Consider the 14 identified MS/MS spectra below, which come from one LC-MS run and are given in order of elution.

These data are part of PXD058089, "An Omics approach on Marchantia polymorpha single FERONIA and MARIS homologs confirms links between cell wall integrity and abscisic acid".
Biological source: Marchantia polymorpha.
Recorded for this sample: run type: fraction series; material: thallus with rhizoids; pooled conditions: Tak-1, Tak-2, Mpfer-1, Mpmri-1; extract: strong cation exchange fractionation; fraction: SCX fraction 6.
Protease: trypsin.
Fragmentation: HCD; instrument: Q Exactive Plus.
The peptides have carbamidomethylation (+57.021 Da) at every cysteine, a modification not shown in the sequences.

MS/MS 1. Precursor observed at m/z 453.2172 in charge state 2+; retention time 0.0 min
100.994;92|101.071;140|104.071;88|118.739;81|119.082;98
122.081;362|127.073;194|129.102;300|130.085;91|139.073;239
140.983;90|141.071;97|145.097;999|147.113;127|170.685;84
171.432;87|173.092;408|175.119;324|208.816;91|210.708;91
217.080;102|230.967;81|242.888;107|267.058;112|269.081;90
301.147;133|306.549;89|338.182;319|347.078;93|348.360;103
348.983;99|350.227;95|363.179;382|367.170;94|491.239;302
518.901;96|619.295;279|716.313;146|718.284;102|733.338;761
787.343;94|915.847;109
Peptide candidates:
1. TANQQGMR, near certain, 99%
Modifications: none; Order not shown by the fragments: T1-A2, G6-M7
What each peak is: 101.071 = imm. Q, 145.097 = a2, 173.092 = b2, 175.119 = y1, 363.179 = y3, 367.170 = y6(2+), 491.239 = y4, 619.295 = y5, 716.313 = y6-17, 733.338 = y6, 787.343 = y7-17

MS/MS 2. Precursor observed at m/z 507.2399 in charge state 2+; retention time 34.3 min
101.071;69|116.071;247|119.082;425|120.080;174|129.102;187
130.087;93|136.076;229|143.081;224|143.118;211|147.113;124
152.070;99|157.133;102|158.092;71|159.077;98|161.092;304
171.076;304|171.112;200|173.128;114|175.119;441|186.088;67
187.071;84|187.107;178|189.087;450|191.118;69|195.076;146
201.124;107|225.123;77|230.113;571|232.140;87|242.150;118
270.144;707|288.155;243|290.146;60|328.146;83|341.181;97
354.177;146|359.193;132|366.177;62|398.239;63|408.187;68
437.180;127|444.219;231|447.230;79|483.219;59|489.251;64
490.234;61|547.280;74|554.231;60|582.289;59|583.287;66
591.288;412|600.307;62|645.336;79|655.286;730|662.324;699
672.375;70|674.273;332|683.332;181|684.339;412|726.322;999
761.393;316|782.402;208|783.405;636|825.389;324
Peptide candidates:
1. STVAFAM(+15.99)DR, near certain, 99%
Modifications: oxidation on M7; Order not shown by the fragments: S1-T2, F5-A6
What each peak is: 120.080 = imm. F, 158.092 = y1-17, 161.092 = a2, 171.076 = b2-18, 175.119 = y1, 189.087 = b2, 270.144 = b3-18, 288.155 = b3, 290.146 = y2, 328.146 = y5(2+), 341.181 = b4-18, 359.193 = b4, 437.180 = y3, 444.219 = y4-64, 591.288 = y5-64, 655.286 = y5, 662.324 = y6-64, 726.322 = y6, 761.393 = y7-64, 825.389 = y7

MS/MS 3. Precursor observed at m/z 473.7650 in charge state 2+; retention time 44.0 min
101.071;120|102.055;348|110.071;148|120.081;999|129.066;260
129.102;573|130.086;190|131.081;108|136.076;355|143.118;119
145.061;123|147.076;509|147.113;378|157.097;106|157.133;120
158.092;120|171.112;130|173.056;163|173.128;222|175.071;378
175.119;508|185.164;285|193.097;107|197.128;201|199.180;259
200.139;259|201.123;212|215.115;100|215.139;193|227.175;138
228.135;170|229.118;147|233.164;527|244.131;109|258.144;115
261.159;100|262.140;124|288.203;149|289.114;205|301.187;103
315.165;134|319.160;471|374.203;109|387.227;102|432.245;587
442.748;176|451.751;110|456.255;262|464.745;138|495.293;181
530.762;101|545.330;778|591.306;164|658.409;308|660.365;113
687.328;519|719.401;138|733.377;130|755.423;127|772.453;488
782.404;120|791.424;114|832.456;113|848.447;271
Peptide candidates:
1. SSNILLGDK, near certain, 99%
Modifications: none; Order not shown by the fragments: none
What each peak is: 129.102 = y1-18, 130.086 = y1-17, 147.076 = a2, 147.113 = y1, 175.071 = b2, 244.131 = y2-18, 262.140 = y2, 289.114 = b3, 315.165 = int. SNI, 319.160 = y3, 432.245 = y4, 545.330 = y5, 658.409 = y6, 755.423 = y7-17, 772.453 = y7, 782.404 = b8-18

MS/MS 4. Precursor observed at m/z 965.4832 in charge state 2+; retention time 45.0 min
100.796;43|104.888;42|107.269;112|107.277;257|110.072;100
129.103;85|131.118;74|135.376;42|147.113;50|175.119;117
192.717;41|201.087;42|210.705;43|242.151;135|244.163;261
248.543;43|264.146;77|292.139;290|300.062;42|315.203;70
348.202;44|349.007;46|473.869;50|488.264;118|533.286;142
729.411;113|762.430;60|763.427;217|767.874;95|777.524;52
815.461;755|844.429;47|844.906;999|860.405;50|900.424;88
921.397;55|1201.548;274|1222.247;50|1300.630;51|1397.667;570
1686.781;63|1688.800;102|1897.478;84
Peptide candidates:
1. LQPGHPVPNECVTGEAPK, very likely, 90%
Modifications: only the fixed ones; Order not shown by the fragments: L1-Q2, P3-G4, P8-E15
What each peak is: 110.072 = imm. H, 129.103 = y1-18, 147.113 = y1, 201.087 = int. EA, 242.151 = b2, 244.163 = y2, 292.139 = int. PGH, 315.203 = y3, 488.264 = int. PGHPV, 533.286 = b5, 729.411 = b7, 767.874 = y14(2+), 844.906 = y16(2+), 900.424 = y17-17(2+), 1201.548 = y11, 1300.630 = y12, 1397.667 = y13, 1686.781 = b16, 1688.800 = y16

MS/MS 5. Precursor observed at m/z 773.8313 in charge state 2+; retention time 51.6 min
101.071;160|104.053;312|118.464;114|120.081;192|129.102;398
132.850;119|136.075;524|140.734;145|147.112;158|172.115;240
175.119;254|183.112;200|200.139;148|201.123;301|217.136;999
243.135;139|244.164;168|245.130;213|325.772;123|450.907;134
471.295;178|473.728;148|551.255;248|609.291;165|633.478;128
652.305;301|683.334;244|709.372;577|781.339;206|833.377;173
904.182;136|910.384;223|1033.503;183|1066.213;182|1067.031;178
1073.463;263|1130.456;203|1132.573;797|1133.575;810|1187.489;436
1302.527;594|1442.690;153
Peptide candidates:
1. MLDGGYEETGTMSR, near certain, 99%
Modifications: none; Order not shown by the fragments: M1-L2, G10-S13
What each peak is: 104.053 = imm. M, 136.075 = imm. Y, 175.119 = y1, 217.136 = a2, 245.130 = b2, 551.255 = y5, 652.305 = y6, 781.339 = y7, 910.384 = y8, 1073.463 = y9, 1130.456 = y10, 1187.489 = y11, 1302.527 = y12

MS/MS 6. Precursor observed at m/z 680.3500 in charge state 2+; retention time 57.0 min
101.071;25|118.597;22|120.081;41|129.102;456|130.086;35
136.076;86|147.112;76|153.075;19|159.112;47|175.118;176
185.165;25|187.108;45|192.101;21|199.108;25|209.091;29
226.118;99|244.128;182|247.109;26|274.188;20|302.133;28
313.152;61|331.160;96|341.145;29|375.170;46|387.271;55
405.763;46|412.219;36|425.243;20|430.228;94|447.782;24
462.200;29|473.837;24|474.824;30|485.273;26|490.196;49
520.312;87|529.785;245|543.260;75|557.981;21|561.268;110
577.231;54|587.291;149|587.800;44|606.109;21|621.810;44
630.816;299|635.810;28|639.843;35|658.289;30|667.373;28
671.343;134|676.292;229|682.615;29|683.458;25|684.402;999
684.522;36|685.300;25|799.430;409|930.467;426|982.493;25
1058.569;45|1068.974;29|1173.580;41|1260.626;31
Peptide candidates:
1. VSDKMDPAELVR, near certain, 99%
Modifications: none; Order not shown by the fragments: P7-E9
What each peak is: 159.112 = a2, 175.118 = y1, 187.108 = b2, 244.128 = int. DK, 274.188 = y2, 302.133 = b3, 313.152 = int. SDK-18, 331.160 = int. SDK, 375.170 = int. DKM, 387.271 = y3, 412.219 = b4-18, 430.228 = b4, 462.200 = int. SDKM, 490.196 = int. DKMD, 529.785 = y9(2+), 543.260 = b5-18, 561.268 = b5, 587.291 = y10(2+), 621.810 = y11-18(2+), 630.816 = y11(2+), 658.289 = b6-18, 667.373 = y6-17, 671.343 = prec-18(2+), 676.292 = b6, 684.402 = y6, 799.430 = y7, 930.467 = y8, 1058.569 = y9, 1173.580 = y10, 1260.626 = y11

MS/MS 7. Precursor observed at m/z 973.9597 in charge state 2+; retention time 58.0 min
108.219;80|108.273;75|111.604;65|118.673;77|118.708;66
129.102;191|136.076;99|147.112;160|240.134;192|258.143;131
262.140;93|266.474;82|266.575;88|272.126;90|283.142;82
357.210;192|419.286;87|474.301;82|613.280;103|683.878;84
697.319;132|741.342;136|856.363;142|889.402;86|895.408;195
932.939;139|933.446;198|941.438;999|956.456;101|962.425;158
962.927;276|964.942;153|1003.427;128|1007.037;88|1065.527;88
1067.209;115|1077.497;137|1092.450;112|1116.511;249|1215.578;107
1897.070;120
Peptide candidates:
1. EKVNNM(+15.99)VLFDQSTYDK, near certain, 99%
Modifications: oxidation on M6; Order not shown by the fragments: E1-K2, N4-M6, S12-Y14
What each peak is: 129.102 = y1-18, 136.076 = imm. Y, 147.112 = y1, 240.134 = b2-18, 258.143 = b2, 262.140 = y2, 357.210 = b3, 613.280 = y5, 741.342 = y6, 856.363 = y7, 964.942 = prec-18(2+), 1003.427 = y8, 1116.511 = y9, 1215.578 = y10

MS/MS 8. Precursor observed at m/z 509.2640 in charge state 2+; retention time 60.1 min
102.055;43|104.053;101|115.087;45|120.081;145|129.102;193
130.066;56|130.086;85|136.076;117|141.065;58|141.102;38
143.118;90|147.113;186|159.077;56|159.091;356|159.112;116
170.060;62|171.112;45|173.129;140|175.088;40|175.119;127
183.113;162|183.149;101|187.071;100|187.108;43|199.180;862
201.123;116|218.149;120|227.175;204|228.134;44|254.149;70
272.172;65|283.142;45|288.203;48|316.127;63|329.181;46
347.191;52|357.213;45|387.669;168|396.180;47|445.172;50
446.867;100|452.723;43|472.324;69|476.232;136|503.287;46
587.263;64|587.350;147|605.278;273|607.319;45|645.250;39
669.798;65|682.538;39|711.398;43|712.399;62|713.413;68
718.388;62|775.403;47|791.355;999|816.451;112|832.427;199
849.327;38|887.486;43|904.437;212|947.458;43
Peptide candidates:
1. LLWEEEAK, near certain, 99%
Modifications: none; Order not shown by the fragments: none
What each peak is: 102.055 = imm. E, 129.102 = y1-18, 130.086 = y1-17, 147.113 = y1, 159.091 = imm. W, 199.180 = a2, 201.123 = y2-17, 218.149 = y2, 227.175 = b2, 316.127 = int. WE, 329.181 = y3-18, 347.191 = y3, 387.669 = y6-17(2+), 396.180 = y6(2+), 445.172 = int. WEE, 452.723 = y7(2+), 476.232 = y4, 587.263 = y5-18, 605.278 = y5, 791.355 = y6, 904.437 = y7

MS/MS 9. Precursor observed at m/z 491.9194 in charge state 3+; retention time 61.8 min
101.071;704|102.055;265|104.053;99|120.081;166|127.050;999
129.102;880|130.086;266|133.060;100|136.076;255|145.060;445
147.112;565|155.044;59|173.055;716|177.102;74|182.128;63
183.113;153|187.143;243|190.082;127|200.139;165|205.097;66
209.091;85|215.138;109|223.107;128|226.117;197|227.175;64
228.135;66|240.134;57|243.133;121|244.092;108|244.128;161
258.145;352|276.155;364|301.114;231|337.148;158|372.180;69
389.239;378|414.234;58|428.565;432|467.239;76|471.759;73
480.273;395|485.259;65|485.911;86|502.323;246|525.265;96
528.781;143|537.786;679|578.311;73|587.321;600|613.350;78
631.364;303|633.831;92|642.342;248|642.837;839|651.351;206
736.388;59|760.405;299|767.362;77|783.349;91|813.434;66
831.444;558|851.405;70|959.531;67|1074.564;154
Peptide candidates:
1. GDQVDKAEELLEK, near certain, 99%
Modifications: none; Order not shown by the fragments: G1-D2
What each peak is: 101.071 = imm. Q, 102.055 = imm. E, 129.102 = y1-18, 130.086 = y1-17, 145.060 = a2, 147.112 = y1, 155.044 = b2-18, 173.055 = b2, 200.139 = int. KA, 215.138 = int. EL-28, 227.175 = int. LL, 228.135 = int. QV, 243.133 = int. EL, 244.092 = int. DQ, 244.128 = int. DK, 258.145 = y2-18, 276.155 = y2, 301.114 = b3, 389.239 = y3, 414.234 = int. VDKA, 471.759 = y8-17(2+), 480.273 = y8(2+), 485.259 = int. EELL, 485.911 = prec-18(3+), 502.323 = y4, 528.781 = y9-18(2+), 537.786 = y9(2+), 578.311 = y10-18(2+), 587.321 = y10(2+), 613.350 = y5-18, 631.364 = y5, 642.342 = y11-18(2+), 642.837 = y11-17(2+), 651.351 = y11(2+), 760.405 = y6, 813.434 = y7-18, 831.444 = y7, 959.531 = y8, 1074.564 = y9

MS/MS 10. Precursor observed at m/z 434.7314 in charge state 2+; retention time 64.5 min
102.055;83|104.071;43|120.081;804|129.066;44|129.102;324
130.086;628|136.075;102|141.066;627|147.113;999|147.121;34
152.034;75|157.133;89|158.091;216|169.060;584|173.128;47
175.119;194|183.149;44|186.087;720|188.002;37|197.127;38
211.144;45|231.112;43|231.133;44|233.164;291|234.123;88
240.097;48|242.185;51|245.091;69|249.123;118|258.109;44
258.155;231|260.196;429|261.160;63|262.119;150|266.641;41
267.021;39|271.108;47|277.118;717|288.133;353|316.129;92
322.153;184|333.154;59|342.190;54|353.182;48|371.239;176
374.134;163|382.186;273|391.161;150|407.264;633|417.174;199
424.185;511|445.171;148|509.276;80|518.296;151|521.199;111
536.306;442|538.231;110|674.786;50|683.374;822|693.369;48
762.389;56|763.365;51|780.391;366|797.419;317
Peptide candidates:
1. ANFEFIK, near certain, 99%
Modifications: none; Order not shown by the fragments: none
What each peak is: 102.055 = imm. E, 120.081 = imm. F, 129.102 = y1-18, 130.086 = y1-17, 147.113 = y1, 158.091 = a2, 169.060 = b2-17, 186.087 = b2, 233.164 = int. FI-28, 234.123 = int. NF-28, 242.185 = y2-18, 249.123 = int. FE-28, 260.196 = y2, 261.160 = int. FI, 262.119 = int. NF, 277.118 = int. FE, 316.129 = b3-17, 333.154 = b3, 342.190 = y5(2+), 391.161 = int. NFE, 407.264 = y3, 424.185 = int. FEF, 445.171 = b4-17, 518.296 = y4-18, 536.306 = y4, 538.231 = int. NFEF, 683.374 = y5, 780.391 = y6-17, 797.419 = y6

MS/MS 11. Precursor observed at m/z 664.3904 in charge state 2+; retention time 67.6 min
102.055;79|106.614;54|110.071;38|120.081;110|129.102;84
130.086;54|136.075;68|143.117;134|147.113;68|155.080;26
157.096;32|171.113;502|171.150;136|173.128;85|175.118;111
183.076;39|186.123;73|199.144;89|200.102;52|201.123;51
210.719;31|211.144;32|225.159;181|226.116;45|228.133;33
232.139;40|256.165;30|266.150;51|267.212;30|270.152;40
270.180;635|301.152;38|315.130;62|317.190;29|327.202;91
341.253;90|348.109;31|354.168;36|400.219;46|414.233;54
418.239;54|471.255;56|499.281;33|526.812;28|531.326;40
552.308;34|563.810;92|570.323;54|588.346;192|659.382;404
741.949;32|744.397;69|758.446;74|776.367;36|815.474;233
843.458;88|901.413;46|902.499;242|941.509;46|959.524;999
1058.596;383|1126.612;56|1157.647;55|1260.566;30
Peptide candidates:
1. VAVVGSGVAGLTAAR, near certain, 99%
Modifications: none; Order not shown by the fragments: V1-A2
What each peak is: 129.102 = int. VG-28, 143.117 = a2, 157.096 = int. VG, 171.113 = b2, 171.150 = int. VV-28, 175.118 = y1, 199.144 = int. VV, 228.133 = int. GVA, 256.165 = int. VVG, 270.180 = b3, 301.152 = int. VGSG, 317.190 = y3, 327.202 = int. AVVG, 418.239 = y4, 471.255 = y11-18(2+), 531.326 = y5, 552.308 = b7-18, 570.323 = b7, 588.346 = y6, 659.382 = y7, 758.446 = y8, 815.474 = y9, 902.499 = y10, 941.509 = y11-18, 959.524 = y11, 1058.596 = y12, 1157.647 = y13

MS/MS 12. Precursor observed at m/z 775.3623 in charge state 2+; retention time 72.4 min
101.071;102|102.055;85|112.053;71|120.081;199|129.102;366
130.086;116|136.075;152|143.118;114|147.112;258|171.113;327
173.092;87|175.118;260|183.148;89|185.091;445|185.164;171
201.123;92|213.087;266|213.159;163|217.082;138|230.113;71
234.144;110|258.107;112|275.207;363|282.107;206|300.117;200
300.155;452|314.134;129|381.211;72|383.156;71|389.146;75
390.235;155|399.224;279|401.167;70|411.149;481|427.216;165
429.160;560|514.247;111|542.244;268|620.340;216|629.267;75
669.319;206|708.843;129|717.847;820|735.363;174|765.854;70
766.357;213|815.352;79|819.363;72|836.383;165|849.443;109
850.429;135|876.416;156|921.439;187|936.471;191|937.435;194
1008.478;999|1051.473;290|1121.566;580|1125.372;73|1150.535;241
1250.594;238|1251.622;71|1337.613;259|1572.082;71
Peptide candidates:
1. DPSEISWDMVDKK, near certain, 99%
Modifications: none; Order not shown by the fragments: M9-V10
What each peak is: 102.055 = imm. E, 129.102 = y1-18, 130.086 = y1-17, 147.112 = y1, 185.091 = a2, 201.123 = int. IS, 213.087 = b2, 217.082 = int. SE, 275.207 = y2, 282.107 = b3-18, 300.117 = b3, 314.134 = int. PSE, 389.146 = int. SWD, 390.235 = y3, 401.167 = a4, 411.149 = b4-18, 427.216 = int. PSEI, 429.160 = b4, 514.247 = a5, 542.244 = b5, 620.340 = y5, 629.267 = b6, 669.319 = y11(2+), 708.843 = y12-18(2+), 717.847 = y12(2+), 735.363 = y6, 766.357 = prec-18(2+), 815.352 = b7, 921.439 = y7, 1008.478 = y8, 1121.566 = y9, 1250.594 = y10

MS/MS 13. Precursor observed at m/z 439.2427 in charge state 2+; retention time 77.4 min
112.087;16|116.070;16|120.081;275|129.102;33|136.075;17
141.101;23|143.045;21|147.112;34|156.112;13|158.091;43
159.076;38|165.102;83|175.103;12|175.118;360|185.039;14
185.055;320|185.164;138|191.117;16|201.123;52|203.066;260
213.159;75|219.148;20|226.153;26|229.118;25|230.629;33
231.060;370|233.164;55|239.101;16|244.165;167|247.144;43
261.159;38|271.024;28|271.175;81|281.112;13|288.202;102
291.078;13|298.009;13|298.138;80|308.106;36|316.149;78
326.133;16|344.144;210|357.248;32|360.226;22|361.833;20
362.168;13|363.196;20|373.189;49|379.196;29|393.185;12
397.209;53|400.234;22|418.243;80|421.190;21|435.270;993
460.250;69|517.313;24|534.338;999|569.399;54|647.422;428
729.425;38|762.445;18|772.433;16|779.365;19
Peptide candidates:
1. DDLVFLR, near certain, 99%
Modifications: none; Order not shown by the fragments: none
What each peak is: 112.087 = imm. R-17, 120.081 = imm. F, 158.091 = y1-17, 175.118 = y1, 185.164 = int. LV-28, 201.123 = int. DL-28, 203.066 = a2, 213.159 = int. LV, 219.148 = int. VF-28, 229.118 = int. DL, 231.060 = b2, 233.164 = int. FL-28, 247.144 = int. VF, 261.159 = int. FL, 271.175 = y2-17, 288.202 = y2, 316.149 = a3, 326.133 = b3-18, 344.144 = b3, 360.226 = int. LVF, 418.243 = y3-17, 435.270 = y3, 517.313 = y4-17, 534.338 = y4, 647.422 = y5, 762.445 = y6

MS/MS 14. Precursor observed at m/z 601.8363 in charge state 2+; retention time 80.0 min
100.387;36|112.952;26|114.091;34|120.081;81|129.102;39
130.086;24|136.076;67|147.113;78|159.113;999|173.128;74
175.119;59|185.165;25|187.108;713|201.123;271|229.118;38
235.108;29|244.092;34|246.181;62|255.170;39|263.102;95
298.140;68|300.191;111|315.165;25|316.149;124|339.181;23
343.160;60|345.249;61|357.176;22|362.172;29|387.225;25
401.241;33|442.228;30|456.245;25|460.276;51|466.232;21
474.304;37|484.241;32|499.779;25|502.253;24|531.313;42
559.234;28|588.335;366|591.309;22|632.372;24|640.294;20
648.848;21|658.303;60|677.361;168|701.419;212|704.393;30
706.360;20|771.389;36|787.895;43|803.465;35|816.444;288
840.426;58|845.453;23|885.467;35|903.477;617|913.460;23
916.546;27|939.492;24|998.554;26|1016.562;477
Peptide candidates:
1. SVLSDIGADVVK, near certain, 99%
Modifications: none; Order not shown by the fragments: S1-V2
What each peak is: 129.102 = y1-18, 130.086 = y1-17, 147.113 = y1, 159.113 = a2, 173.128 = int. LS-28, 187.108 = b2, 201.123 = int. LS, 229.118 = int. DI, 244.092 = int. GAD, 246.181 = y2, 298.140 = int. LSD-18, 300.191 = b3, 316.149 = int. LSD, 343.160 = int. GADV, 345.249 = y3, 357.176 = int. DIGA, 387.225 = b4, 460.276 = y4, 484.241 = b5-18, 499.779 = y10-18(2+), 502.253 = b5, 531.313 = y5, 588.335 = y6, 701.419 = y7, 816.444 = y8, 885.467 = y9-18, 903.477 = y9, 998.554 = y10-18, 1016.562 = y10
Likely interfering peptide: FDVYPYLER/2 at m/z 601.30, with 175.119 = y1, 263.102 = b2, 362.172 = b3, 677.361 = y5, 840.426 = y6, 939.492 = y7